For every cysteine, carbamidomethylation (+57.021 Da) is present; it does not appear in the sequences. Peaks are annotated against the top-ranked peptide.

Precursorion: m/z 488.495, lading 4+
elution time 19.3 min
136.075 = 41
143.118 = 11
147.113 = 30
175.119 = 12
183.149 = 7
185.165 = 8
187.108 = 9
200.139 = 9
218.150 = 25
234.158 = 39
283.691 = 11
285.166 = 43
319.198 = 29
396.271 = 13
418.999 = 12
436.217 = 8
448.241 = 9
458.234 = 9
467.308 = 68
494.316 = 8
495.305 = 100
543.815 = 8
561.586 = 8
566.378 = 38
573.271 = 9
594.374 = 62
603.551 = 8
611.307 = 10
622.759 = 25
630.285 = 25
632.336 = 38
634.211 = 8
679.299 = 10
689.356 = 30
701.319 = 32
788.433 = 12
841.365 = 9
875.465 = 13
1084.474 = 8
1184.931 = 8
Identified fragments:
mz,ion
147.113,y1
218.150,y2
319.198,y3
448.241,y4
611.307,y5
841.365,y7
1084.474,y9
622.759,y10 2+
679.299,y11 2+
285.166,b3
495.305,b5
594.374,b6
200.139,y2-H2O
467.308,a5
566.378,a6
136.075,imm(Y)
Likeliest peptide: AGRPIVICDKDDYETAK, very strong
PTMs: only the fixed ones
Calculated mass: 1949.9517 Da
Precursor neutral mass: 1949.951 Da

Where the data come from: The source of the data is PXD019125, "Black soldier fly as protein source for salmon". This sample is of Salmo salar origin. Sample conditions: material: skin mucus; time: 7 weeks of feeding. Cleavage enzyme: trypsin. Fragment spectra were generated by HCD and measured on Q Exactive.